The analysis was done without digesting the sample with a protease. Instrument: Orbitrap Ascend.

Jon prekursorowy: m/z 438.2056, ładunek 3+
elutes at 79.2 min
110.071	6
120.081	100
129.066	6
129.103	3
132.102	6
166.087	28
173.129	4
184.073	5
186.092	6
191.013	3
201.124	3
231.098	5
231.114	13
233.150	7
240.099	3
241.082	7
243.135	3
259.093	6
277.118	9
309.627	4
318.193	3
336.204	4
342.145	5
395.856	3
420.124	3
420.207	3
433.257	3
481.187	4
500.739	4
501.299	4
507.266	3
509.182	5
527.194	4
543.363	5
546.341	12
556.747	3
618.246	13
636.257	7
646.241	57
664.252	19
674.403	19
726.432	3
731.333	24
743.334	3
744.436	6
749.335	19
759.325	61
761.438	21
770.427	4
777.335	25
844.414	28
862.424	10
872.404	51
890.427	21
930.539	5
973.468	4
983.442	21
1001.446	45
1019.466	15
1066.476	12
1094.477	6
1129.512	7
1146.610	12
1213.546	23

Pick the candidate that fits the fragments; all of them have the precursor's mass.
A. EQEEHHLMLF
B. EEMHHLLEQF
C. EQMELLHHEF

B. A count of matched b and y ions gives 1 for A, 7 for B and 1 for C.

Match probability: 0.99
Assignments:
imm(H): 110.071
imm(F): 120.081
y1: 166.087
a2: 231.098
b2-H2O: 241.082
int LE: 243.135
b2: 259.093
y2-NH3: 277.118
b4-H2O: 509.182
b4: 527.194
a5: 636.257
b5-H2O: 646.241
b5: 664.252
b6-H2O: 759.325
b6: 777.335
a7: 862.424
b7-H2O: 872.404
b7: 890.427
b8-H2O: 1001.446
b8: 1019.466
b9-H2O: 1129.512